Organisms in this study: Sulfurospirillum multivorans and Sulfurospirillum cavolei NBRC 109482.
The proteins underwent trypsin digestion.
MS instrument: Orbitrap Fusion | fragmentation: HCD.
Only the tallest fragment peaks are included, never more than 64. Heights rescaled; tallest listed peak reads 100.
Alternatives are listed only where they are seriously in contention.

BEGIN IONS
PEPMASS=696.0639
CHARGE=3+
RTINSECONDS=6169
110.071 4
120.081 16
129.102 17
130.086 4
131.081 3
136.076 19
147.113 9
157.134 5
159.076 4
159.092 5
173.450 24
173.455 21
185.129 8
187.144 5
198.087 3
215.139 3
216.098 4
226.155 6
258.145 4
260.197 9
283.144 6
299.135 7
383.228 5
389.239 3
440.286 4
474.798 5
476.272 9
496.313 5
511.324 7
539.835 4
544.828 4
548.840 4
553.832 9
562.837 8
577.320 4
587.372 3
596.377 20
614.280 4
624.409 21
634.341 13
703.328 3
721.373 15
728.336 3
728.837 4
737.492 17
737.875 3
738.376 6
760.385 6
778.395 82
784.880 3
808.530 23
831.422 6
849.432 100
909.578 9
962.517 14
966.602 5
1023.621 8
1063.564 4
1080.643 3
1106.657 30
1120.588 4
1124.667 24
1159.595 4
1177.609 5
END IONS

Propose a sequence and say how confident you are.
KPTIAILATGGTIAGSGTSELK 0.99

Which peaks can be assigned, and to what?
y1-H2O at 129.102 | y1-NH3 at 130.086 | internal-TG-CO at 131.081 | y1 at 147.113 | internal-IA-CO at 157.134 | internal-TG at 159.076 | internal-IA at 185.129 | internal-TI-CO at 187.144 | internal-TGG-H2O at 198.087 | internal-TI at 215.139 | internal-TGG at 216.098 | b2 at 226.155 | y2 at 260.197 | internal-PTIA at 383.228 | y3 at 389.239 | b4 at 440.286 | b10-H2O++ at 474.798 | y4 at 476.272 | internal-PTIAI at 496.313 | b5 at 511.324 | b12-H2O++ at 553.832 | b12++ at 562.837 | y5 at 577.320 | b6 at 624.409 | y6 at 634.341 | y7 at 721.373 | b7 at 737.492 | y8-H2O at 760.385 | y8 at 778.395 | b8 at 808.530 | y9-H2O at 831.422 | y9 at 849.432 | b9 at 909.578 | y10 at 962.517 | b10 at 966.602 | b11 at 1023.621 | y11 at 1063.564 | b12-H2O at 1106.657 | y12 at 1120.588 | b12 at 1124.667 | y13-H2O at 1159.595 | y13 at 1177.609

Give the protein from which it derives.
L-asparagine amidohydrolase (ansA, A0AA86AQI4, Sulfurospirillum multivorans), residues 21 to 42.

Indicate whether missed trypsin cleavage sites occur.
Count: 0.